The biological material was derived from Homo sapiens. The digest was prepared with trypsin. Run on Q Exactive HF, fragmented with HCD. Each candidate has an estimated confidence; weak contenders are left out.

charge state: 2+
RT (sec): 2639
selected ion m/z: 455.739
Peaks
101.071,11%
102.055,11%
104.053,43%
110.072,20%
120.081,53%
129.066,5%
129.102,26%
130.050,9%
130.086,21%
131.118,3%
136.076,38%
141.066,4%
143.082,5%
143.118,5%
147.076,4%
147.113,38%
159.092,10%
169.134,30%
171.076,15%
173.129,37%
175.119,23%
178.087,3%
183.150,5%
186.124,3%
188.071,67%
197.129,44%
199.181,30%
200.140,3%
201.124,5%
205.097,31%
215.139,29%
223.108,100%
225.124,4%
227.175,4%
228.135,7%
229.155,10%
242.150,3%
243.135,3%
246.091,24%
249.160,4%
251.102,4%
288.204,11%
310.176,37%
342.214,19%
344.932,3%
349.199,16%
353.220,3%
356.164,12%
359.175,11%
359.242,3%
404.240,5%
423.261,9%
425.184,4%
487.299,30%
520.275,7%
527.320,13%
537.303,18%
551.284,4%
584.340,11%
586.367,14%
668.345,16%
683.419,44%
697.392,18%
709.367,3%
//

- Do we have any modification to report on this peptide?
  Modifications to report: none.

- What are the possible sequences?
  - ELMNIYK [0.99]

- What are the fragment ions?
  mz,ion
104.053,imm. M
147.113,y1
136.076,imm. Y
310.176,y2
215.139,a2
129.102,y1-H2O
130.086,y1-NH3
537.303,y4
668.345,y5
356.164,b3-H2O
102.055,a1
359.175,internal LMN
423.261,y3
520.275,y4-NH3
225.124,b2-H2O
243.135,b2

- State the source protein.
  Phenylalanine--tRNA ligase beta subunit (FARSB, Q9NSD9), residues 196 to 202.

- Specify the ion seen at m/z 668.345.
  m/z: 668.345 | Ion: y5 | Description: the last 5 residues (MNIYK), charge 1+

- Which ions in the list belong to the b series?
  b2.

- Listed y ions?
  y1, y2, y3, y4 and y5.